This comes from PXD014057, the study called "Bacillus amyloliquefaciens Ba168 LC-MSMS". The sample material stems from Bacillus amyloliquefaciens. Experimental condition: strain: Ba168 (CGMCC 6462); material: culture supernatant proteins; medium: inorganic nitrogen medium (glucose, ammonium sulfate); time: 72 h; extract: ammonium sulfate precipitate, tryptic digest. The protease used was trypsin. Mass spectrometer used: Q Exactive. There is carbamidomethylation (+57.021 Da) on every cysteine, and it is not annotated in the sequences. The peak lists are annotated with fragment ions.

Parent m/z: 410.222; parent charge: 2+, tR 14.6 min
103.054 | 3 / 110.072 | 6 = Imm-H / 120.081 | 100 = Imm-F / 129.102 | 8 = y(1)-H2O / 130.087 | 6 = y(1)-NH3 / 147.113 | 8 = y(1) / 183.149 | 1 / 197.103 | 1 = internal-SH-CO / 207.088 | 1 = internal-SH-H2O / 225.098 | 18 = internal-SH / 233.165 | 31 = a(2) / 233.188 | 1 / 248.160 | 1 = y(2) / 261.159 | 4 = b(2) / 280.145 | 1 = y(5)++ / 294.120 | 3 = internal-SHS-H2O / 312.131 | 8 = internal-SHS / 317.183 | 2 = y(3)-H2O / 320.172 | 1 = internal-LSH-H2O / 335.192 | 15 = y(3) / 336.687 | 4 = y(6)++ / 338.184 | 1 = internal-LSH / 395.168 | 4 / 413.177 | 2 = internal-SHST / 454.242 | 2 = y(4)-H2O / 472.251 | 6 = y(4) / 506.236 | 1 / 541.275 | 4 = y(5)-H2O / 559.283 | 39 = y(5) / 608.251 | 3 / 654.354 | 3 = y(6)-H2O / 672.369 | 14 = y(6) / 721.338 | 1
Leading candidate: FLSHSTK
Chance of being right: 99%
Competing matches: -
PTMs: none; Calculated mass: 818.4287 Da; Matched intensity: 95%; Bond coverage: 6 of 6; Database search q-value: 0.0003; Residues whose order the peaks leave open: none